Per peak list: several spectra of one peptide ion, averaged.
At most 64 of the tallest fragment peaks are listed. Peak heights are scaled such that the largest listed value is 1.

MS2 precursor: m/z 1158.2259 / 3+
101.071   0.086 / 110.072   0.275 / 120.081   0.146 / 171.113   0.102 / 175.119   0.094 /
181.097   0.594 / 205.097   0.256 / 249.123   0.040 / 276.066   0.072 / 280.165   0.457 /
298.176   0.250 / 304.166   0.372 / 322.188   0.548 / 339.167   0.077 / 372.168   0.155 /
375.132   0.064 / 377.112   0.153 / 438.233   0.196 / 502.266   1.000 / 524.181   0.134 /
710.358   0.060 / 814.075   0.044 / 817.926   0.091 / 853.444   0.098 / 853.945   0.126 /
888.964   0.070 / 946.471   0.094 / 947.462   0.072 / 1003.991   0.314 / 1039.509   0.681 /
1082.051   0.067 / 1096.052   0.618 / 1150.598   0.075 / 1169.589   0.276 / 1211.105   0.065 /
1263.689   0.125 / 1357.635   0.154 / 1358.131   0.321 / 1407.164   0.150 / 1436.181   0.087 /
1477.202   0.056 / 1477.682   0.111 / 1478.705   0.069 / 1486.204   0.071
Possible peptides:
1. AIHPQYLAQQISHFAADDAIFTC(cam)DVGTPTVW, near certain, 99%
Modifications: carbamidomethylation on C23
Formula: C158H230N40O47S
Backbone bonds with an ion: 17 of 30
Protein match: Pyruvate dehydrogenase [ubiquinone] (poxB, P07003)
Protein positions: 356-386
Organism: Escherichia coli
Residues the ladder does not order: A1-H3, P4-Y6, L7-Q10, S12-F14, T22-D24, G26-T27, P28-T29
Peaks accounted for: 205.097 -> y(1), 304.166 -> y(2), 502.266 -> y(4), 322.188 -> b(3), 710.358 -> b(6), 1150.598 -> b(10), 1263.689 -> b(11), 817.926 -> b(14)^2, 853.444 -> b(15)^2, 888.964 -> b(16)^2, 946.471 -> b(17)^2, 1003.991 -> b(18)^2, 1039.509 -> b(19)^2, 1096.052 -> b(20)^2, 1169.589 -> b(21)^2, 1357.635 -> b(24)^2, 1407.164 -> b(25)^2, 1486.204 -> b(27)^2, 1211.105 -> b(22)-H2O^2, 1477.202 -> b(27)-H2O^2, 1477.682 -> b(27)-NH3^2, 249.123 -> int. FT, 276.066 -> int. C(cam)D, 280.165 -> int. PTV-H2O, 298.176 -> int. PTV, 372.168 -> int. SHF, 375.132 -> int. C(cam)DV, 377.112 -> int. TC(cam)D, 524.181 -> int. FTC(cam)D, 101.071 -> immonium Q, 110.072 -> immonium H, 120.081 -> immonium F, 853.945 -> b(15)^2 iso1, 1358.131 -> b(24)^2 iso1

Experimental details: This one is from Escherichia coli. The fragmentation method was HCD.